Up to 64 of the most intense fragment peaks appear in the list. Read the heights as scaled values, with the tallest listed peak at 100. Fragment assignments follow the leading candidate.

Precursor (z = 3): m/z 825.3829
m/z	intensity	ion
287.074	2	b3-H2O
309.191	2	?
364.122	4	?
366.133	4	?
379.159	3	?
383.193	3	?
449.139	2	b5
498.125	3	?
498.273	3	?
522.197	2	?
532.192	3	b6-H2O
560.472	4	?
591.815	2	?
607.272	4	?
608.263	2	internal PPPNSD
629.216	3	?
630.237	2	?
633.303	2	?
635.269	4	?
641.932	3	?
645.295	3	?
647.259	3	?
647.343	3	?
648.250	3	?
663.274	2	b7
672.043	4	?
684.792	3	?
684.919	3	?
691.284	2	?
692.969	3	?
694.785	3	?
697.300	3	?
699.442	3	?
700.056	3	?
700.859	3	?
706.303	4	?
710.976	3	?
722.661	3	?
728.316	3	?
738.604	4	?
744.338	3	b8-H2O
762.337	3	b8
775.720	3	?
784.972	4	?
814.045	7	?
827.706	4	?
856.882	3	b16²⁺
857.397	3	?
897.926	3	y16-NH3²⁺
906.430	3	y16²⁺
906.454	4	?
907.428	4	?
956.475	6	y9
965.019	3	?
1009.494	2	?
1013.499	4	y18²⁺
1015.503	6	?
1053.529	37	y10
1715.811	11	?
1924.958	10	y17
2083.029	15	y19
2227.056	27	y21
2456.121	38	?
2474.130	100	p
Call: C[+57.0215]SGSGTIVC[+57.0215]NEQKPPPNSDLTGR
How sure: high
Modified residues: carbamidomethylation on C1 and carbamidomethylation on C9; Calculated mass: 2473.1326 Da; Mass error: -2.3 ppm; Intensity explained: 53%; Bonds covered: 9 of 22; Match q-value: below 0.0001; Order not fixed by the main ion series: C1-S2, G3-S4, C9-K13, N17-R23

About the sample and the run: Peptides were generated by digestion with trypsin. Mass spectrometer used: timsTOF Pro.